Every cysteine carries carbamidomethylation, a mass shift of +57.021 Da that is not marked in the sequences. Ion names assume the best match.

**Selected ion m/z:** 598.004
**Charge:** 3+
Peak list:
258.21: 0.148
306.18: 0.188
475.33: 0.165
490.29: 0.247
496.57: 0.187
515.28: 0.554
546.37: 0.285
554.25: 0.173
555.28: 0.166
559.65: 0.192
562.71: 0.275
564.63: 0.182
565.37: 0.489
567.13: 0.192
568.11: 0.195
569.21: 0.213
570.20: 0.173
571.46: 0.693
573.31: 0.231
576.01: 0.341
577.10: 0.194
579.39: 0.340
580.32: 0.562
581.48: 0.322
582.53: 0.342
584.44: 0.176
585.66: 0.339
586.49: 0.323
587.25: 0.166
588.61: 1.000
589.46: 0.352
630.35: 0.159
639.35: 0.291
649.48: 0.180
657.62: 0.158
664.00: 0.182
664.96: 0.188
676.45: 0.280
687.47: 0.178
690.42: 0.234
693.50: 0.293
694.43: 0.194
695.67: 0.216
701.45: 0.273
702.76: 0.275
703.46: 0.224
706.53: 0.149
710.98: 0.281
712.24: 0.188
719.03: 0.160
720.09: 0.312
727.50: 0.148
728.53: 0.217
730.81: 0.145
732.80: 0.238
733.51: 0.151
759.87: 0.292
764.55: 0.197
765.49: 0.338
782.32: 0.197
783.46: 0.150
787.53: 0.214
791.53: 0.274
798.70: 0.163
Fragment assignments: y5 515.28 | y7 701.45 | y12(2+) 576.01 | y14(2+) 676.45 | b11(2+) 546.37 | b13(2+) 639.35 | b16(2+) 759.87
ID: DLVINSPPGVVVSPGSVR
ID confidence: 0.90
Lower-ranked matches: none found
Elemental formula: C79H134N22O25
Calculated monoisotopic mass: 1790.9890 Da
Bonds covered: 5 of 17
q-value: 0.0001
Neutral mass: 1790.990 Da
Order not fixed by the main ion series: D1-I4, N5-S6, P7-V11, V12-S13, P14-S16, V17-R18

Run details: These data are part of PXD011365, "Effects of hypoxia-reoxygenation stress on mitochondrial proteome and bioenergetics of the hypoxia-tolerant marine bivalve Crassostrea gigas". The sample was obtained from Magallana gigas. Experimental condition: material: gill mitochondria; extract: phosphoprotein-enriched mitochondrial proteins. Digestion was done with trypsin. Fragments were measured at unit resolution, so match them within 0.5 m/z.